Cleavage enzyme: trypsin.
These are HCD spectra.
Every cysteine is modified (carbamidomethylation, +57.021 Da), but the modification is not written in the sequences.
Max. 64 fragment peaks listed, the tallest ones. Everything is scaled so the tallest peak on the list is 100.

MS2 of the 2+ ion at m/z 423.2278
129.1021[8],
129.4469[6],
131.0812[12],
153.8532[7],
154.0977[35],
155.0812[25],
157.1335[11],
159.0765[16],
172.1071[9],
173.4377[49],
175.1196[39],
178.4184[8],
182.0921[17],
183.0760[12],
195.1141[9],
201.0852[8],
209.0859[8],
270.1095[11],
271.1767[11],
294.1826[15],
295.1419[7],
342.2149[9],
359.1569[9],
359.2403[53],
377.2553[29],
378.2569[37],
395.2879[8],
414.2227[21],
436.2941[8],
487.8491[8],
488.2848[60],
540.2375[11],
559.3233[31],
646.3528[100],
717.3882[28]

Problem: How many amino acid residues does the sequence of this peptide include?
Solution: Its length is 8 residues.

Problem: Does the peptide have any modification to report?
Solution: No reportable modification.

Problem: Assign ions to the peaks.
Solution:
175.1196 → y1 +R
359.2403 → y3 +AI
488.2848 → y4 +E
559.3233 → y5 +A
646.3528 → y6 +S
717.3882 → y7 +A
271.1767 → y2-NH3
342.2149 → y3-NH3
182.0921 → b2-H2O
183.0760 → b2-NH3
270.1095 → b3-NH3
540.2375 → b6-H2O
172.1071 → a2
414.2227 → parent-H2O^2
131.0812 → internal AS-CO
159.0765 → internal AS
359.1569 → internal ASAE

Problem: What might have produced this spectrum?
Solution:
- QASAEAIR, 99%